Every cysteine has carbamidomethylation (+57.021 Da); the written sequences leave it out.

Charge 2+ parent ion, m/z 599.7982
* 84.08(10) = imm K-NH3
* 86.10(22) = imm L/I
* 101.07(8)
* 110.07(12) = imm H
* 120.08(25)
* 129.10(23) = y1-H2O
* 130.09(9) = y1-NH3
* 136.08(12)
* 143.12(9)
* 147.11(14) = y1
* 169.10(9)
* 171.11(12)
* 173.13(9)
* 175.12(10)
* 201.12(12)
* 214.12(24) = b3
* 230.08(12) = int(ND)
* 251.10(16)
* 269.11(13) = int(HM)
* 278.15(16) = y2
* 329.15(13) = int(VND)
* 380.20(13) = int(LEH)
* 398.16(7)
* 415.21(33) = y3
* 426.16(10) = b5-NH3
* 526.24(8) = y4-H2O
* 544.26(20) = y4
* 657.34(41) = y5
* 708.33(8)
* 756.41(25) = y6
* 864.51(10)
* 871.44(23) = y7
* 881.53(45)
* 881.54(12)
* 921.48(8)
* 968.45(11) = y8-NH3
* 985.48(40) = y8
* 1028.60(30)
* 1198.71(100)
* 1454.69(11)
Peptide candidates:
1) GGVNDVLEHMK (confident)
Monoisotopic mass: 1197.5812 Da
Bond coverage: 8 of 10
Taxon: Sordaria macrospora
Precursor neutral mass: 1197.582 Da
Stretches of unproven order: G1-V3

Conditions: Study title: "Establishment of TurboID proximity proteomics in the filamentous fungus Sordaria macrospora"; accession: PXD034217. This sample is of Sordaria macrospora origin. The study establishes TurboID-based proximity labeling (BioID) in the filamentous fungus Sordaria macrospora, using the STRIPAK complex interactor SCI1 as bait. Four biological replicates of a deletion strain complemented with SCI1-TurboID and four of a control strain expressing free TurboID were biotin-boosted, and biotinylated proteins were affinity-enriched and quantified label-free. Experimental condition: material: mycelium; medium: Sordaria Westergaard's medium with 50 nM biotin and 40 mg/L arginine; time: 4 days growth; treatment: biotin boost 10 µM, 30 min; extract: biotin affinity purification (Strep-Tactin). Proteolytic enzyme: trypsin. MS/MS acquired on Q Exactive HF. Fragment m/z values are singly charged equivalents where a charge could be assigned, and as recorded otherwise.